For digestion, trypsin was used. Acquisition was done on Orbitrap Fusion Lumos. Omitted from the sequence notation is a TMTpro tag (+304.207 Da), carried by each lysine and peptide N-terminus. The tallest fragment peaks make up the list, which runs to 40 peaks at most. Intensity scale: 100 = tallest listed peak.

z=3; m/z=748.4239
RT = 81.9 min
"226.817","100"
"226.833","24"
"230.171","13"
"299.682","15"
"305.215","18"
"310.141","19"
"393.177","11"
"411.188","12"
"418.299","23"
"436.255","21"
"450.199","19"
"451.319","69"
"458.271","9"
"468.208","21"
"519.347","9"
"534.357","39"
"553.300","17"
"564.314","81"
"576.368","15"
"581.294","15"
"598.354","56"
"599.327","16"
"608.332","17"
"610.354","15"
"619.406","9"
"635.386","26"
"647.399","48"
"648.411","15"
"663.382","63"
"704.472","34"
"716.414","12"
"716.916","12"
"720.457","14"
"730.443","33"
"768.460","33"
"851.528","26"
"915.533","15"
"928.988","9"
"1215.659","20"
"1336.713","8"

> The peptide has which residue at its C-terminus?
That is lysine (K).

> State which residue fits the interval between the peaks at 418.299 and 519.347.
The peaks are 101.048 apart, matching threonine (T) with residue mass 101.048.

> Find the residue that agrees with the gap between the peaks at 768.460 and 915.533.
The spacing comes out at 147.073. That corresponds to phenylalanine (F), residue mass 147.068.

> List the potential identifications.
LTGATPPDTGIFGIM(ox)K (high)

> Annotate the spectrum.
y1 (451.319); y2 (598.354); y2^2 (299.682); y4 (768.460); y5 (915.533); y5^2 (458.271); b1 (418.299); b2 (519.347); b3 (576.368); b4 (647.399); b10 (1215.659); y2-64 (534.357); y5-64 (851.528); b5-18 (730.443); a4 (619.406); internal-PPD (310.141); internal-TPPD (411.188); internal-PPDTG (468.208); internal-PPDTGI (581.294); intact tag (305.215)

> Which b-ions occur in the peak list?
b1, b2, b3, b4 and b10.

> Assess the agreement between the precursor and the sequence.
Theoretical m/z 748.4249; mass error -1.3 ppm.

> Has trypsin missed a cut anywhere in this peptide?
Missed cleavages: none.